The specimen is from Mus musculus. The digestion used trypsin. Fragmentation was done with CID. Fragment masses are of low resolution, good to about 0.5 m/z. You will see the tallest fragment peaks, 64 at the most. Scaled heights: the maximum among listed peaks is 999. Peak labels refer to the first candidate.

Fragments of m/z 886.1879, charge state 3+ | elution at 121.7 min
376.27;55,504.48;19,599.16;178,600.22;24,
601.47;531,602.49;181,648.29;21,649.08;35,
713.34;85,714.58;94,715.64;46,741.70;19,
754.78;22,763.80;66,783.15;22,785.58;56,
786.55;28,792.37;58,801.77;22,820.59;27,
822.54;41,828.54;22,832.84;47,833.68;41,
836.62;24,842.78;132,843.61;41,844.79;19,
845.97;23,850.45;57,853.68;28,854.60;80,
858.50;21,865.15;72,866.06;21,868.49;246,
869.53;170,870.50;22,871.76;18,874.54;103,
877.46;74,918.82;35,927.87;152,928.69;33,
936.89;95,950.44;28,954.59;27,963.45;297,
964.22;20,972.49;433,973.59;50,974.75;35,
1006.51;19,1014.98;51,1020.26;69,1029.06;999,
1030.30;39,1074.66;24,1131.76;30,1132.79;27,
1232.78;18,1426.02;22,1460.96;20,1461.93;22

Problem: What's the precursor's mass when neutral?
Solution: Using (m/z − 1.00728) × 3, the mass is 2655.542 Da.

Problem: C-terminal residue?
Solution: Lysine [K].

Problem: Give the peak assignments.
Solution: y1 +K[+229.1629] 376.27 | y2 +Q 504.48 | y3 +P 601.47 | y4 +I 714.58 | y8 1074.66 | y9 +G 1131.76 | y10 +T 1232.78 | y12 +VE 1460.96 | b7²⁺ 599.16 | b9²⁺ +VE 713.34 | b10²⁺ +T 763.80 | b12²⁺ +GT 842.78 | b14²⁺ +ST 936.89 | b15²⁺ +A 972.49 | b16²⁺ +I 1029.06 | y6-H2O 868.49 | b4 or b14-H2O²⁺ 927.87 | b15-H2O²⁺ or b15-NH3²⁺ 963.45 | y3 isotope 602.49 | y4 isotope 715.64 | y6-H2O isotope 869.53 | y9 isotope 1132.79 | y12 isotope 1461.93

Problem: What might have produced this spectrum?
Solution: [+229.1629]-K[+229.1629]LLNGPDVETGTSTAIPQK[+229.1629]
Match confidence: secure, 99%